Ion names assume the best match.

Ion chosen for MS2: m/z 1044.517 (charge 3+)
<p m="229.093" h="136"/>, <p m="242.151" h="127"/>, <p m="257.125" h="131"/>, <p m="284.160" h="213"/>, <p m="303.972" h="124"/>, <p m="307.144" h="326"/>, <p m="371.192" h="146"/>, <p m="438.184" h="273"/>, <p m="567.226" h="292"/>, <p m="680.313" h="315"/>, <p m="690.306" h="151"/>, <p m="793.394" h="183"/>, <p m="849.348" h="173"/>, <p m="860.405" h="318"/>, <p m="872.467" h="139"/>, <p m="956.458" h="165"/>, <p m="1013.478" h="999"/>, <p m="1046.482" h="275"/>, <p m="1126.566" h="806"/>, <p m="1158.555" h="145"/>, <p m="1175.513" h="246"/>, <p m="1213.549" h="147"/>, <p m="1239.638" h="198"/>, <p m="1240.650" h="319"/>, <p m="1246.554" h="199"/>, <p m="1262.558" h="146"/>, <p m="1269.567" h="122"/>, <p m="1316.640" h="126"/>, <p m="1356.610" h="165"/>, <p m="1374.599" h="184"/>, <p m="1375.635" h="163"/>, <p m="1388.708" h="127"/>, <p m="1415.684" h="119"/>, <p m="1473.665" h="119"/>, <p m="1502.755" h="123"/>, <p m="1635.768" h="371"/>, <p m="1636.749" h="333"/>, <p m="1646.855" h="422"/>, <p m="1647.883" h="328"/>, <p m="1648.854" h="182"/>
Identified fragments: 1013.478 [y8], 1126.566 [y9], 307.144 [y2], 680.313 [y5], 567.226 [y4], 438.184 [y3], 284.160 [b3-18], 1239.638 [y10], 793.394 [y6], 956.458 [y7], 371.192 [b4-18], 1502.755 [b13], 1415.684 [y24^2]
Suggested sequence: TTVSLEWARPVFDGGM(+15.99)EIIGYIIEMC(+57.02)K
How sure: 0.90
Chemical formula: C140H219N33O42S3 | Cleavages seen: 11 of 26 | Source protein: Titin (Ttn, A2ASS6) | Position in protein: 30057-30083

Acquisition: The analysed material came from Mus musculus. The study examines brain proteome changes in a creatine transporter (Slc6a8) knockout mouse model of creatine transporter deficiency and the effect of intranasal dodecyl creatine ester treatment. Label-free proteomics was done on cortex, hippocampus, cerebellum, brain stem and muscle from wild-type, vehicle-treated knockout and treated knockout mice (8 per group). This run set holds vehicle-treated knockout and wild-type mice. Proteolysis: trypsin. Measured on Q Exactive HF (HCD).